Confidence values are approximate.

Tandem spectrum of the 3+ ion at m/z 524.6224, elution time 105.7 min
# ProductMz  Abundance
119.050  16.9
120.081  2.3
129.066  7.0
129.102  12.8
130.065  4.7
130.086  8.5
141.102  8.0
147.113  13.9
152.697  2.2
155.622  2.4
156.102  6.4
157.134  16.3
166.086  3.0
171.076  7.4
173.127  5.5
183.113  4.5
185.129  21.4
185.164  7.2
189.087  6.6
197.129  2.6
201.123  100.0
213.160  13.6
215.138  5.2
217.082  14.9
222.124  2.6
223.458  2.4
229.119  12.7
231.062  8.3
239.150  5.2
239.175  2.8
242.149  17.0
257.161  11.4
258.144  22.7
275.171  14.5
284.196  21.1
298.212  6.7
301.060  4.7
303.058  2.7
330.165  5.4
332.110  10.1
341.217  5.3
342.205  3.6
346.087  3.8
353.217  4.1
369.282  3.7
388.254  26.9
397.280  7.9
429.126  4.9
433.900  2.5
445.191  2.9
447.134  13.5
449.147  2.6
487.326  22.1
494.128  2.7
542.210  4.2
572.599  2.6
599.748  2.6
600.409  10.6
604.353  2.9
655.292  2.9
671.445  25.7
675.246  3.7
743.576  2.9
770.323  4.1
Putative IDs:
1. DITDDDLLALVIQK (prob. 99%)
Precursor mass error: -0.0 ppm
Intensity explained: 80%
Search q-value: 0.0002
Species: Priestia megaterium
Measured neutral mass: 1570.845 Da
Residues the ladder does not order: D1-I2
Identified fragments:
  147.113 y1
  275.171 y2
  388.254 y3
  487.326 y4
  600.409 y5
  671.445 y6
  229.119 b2
  330.165 b3
  445.191 b4
  675.246 b6
  129.102 y1-H2O
  130.086 y1-NH3
  257.161 y2-H2O
  258.144 y2-NH3
  542.210 b5-H2O
  770.323 b7-H2O
  201.123 a2
  157.134 LA-CO internal
  185.129 LA internal
  185.164 LV-CO internal
  189.087 TD-CO internal
  197.129 IT-H2O internal
  213.160 LV internal
  215.138 IT internal
  217.082 TD internal
  231.062 DD internal
  242.149 IQ internal
  284.196 ALV internal
  298.212 LLA internal
  332.110 TDD internal
  341.217 VIQ internal
  342.205 DLL internal
  346.087 DDD internal
  397.280 LALV internal
  447.134 TDDD internal

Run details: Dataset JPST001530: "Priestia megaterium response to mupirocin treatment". The sample material stems from Priestia megaterium NBRC 15308 = ATCC 14581. Digestion protease: trypsin. Instrument | Q Exactive.